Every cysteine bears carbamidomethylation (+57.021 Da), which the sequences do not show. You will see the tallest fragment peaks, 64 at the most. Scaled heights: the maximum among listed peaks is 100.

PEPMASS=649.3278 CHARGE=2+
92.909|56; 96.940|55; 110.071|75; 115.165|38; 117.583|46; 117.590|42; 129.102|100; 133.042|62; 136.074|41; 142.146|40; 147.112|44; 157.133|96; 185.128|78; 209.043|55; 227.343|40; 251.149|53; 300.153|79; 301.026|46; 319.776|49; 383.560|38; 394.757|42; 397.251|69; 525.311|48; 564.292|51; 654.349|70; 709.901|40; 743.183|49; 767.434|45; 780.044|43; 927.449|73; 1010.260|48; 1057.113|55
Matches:
1) IADACIEGAHLK | 99%
Formula: C55H92N16O18S
Monoisotopic mass: 1296.6496 Da
Share of listed intensity explained: 48%
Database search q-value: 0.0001
Protein's organism: Nitrospira moscoviensis
Observed mass: 1296.641 Da
Fragment matches: Imm-H at 110.071, y1-18 at 129.102, Imm-C(cam) at 133.042, y1 at 147.112, a2 at 157.133, b2 at 185.128, b3 at 300.153, y3 at 397.251, y5 at 525.311, y6 at 654.349, y7 at 767.434, y8 at 927.449

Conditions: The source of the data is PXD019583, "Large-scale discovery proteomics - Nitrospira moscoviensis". The sample was sourced from Nitrospira moscoviensis. Peptides were produced with trypsin as the protease. The mass spectrometer was Q Exactive.